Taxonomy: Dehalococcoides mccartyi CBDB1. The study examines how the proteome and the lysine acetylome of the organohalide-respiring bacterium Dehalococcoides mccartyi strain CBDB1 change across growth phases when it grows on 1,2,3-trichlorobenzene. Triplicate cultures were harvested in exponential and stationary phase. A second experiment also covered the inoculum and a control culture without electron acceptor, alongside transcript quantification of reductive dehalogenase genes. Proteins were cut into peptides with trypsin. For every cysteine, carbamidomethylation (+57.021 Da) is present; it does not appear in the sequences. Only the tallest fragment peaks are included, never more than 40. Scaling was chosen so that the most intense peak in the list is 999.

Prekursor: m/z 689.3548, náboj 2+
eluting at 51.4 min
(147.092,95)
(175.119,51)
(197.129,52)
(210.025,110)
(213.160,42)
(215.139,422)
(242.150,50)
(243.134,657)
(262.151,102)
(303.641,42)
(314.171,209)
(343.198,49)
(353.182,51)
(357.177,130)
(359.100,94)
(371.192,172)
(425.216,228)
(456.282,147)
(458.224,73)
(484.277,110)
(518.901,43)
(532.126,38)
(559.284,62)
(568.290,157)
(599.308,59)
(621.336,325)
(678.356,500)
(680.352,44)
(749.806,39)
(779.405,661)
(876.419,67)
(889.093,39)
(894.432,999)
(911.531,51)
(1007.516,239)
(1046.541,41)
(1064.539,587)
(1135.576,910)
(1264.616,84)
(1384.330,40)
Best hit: LEAGLDTGPVYSR
Estimated confidence: 99%
Lower-ranked matches: nothing close
PTMs: none; Elemental formula: C60H96N16O21; Calculated mass: 1376.6936 Da; Precursor error: +1.1 ppm; Share of listed intensity explained: 91%; Backbone bonds with an ion: 11 of 12; Organism: Dehalococcoides mccartyi; Residues whose order the peaks leave open: P9-V10
Interpreted peaks:
y1+	175.119
int(PV)	197.129
a2+	215.139
int(AGL)	242.150
b2+	243.134
y2+	262.151
b3+	314.171
a4+	343.198
b4-H2O+	353.182
int(AGLD)	357.177
b4+	371.192
y3+	425.216
a5+	456.282
b5+	484.277
y11-H2O++	559.284
y11++	568.290
b6+	599.308
y5+	621.336
y6+	678.356
prec-H2O++	680.352
y7+	779.405
y8-H2O+	876.419
y8+	894.432
y9+	1007.516
y10+	1064.539
y11+	1135.576
y12+	1264.616